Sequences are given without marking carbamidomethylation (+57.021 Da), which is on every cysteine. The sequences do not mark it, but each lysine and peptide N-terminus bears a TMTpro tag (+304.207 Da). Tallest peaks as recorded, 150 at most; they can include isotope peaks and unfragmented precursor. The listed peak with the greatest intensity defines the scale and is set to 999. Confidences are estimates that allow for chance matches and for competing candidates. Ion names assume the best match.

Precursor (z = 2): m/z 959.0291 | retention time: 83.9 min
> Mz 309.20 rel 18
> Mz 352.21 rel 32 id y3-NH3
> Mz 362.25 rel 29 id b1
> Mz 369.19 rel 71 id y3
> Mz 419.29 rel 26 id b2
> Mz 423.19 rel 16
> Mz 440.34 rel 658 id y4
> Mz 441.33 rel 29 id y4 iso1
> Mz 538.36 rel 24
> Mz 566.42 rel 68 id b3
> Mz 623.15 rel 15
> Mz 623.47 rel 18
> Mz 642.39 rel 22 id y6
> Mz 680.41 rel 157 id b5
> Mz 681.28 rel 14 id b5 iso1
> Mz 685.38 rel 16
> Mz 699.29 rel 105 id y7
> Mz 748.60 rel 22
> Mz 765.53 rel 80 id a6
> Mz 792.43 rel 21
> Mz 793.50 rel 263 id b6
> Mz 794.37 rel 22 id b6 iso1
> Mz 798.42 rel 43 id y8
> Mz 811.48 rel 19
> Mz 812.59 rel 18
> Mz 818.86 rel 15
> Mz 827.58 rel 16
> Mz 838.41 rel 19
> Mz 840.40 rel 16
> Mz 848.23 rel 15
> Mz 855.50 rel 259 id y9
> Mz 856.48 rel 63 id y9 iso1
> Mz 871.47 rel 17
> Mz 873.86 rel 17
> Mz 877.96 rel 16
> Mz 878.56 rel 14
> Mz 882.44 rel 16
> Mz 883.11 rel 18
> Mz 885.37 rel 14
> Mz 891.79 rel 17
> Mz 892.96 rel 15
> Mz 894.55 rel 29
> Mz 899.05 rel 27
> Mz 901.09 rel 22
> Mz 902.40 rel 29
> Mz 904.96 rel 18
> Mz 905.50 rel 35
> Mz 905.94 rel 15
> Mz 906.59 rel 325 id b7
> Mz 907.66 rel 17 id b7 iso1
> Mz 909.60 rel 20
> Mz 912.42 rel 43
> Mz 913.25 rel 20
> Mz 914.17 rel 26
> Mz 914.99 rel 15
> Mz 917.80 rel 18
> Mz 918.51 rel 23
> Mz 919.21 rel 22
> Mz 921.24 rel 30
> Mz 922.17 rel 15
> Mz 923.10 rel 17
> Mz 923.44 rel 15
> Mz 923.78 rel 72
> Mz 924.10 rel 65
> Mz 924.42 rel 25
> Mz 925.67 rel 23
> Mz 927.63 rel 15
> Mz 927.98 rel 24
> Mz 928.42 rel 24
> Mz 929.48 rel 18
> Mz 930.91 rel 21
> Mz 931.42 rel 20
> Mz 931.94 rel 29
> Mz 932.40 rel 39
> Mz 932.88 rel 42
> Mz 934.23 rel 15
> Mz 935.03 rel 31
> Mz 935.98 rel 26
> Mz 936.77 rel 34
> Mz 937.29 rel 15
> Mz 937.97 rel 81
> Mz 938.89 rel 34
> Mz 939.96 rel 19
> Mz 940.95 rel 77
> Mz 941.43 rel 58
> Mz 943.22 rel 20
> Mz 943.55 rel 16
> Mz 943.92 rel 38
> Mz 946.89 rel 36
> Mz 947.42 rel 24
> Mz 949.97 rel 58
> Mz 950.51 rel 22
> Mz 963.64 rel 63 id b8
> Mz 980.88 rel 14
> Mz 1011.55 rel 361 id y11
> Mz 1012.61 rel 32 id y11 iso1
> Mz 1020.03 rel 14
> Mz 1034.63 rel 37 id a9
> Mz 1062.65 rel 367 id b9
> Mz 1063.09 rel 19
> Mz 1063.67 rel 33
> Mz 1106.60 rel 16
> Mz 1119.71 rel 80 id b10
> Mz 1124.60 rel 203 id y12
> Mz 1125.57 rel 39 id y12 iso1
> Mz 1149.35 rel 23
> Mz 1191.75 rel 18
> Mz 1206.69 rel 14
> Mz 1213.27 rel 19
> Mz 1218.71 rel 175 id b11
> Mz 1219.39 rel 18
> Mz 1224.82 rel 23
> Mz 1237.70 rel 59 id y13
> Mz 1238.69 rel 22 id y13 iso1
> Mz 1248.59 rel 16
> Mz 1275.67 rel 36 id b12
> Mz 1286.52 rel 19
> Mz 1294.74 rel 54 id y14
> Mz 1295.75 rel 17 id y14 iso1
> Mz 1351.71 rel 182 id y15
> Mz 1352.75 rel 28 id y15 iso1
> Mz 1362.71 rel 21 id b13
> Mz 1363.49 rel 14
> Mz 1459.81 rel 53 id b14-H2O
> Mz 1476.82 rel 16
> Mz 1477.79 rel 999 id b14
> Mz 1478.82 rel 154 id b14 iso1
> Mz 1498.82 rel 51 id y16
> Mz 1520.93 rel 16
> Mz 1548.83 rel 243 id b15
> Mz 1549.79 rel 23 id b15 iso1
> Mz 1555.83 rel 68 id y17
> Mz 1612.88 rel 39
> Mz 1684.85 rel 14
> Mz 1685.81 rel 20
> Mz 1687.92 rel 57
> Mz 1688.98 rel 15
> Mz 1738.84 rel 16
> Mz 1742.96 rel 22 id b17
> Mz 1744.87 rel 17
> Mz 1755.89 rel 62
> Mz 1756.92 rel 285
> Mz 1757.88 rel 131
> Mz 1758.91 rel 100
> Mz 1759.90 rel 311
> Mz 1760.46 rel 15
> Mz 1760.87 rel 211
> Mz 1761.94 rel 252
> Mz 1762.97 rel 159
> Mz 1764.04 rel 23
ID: GGFGGILGVGVGSDAPPR
Conf.: 0.99
Calculated monoisotopic mass: 1916.0441 Da; Share of listed intensity explained: 59%; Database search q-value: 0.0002; Protein: Probable cytosol aminopeptidase (pepA, A0A291Q6F0); Protein positions: 240-257; Species: Streptomyces formicae

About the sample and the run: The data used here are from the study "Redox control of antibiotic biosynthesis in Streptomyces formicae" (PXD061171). Sample organism: Streptomyces formicae. Digestion enzyme: trypsin. The measurements used Orbitrap Eclipse as the mass spectrometer and CID for fragmentation. MS2 resolution: low (0.5 m/z tolerance).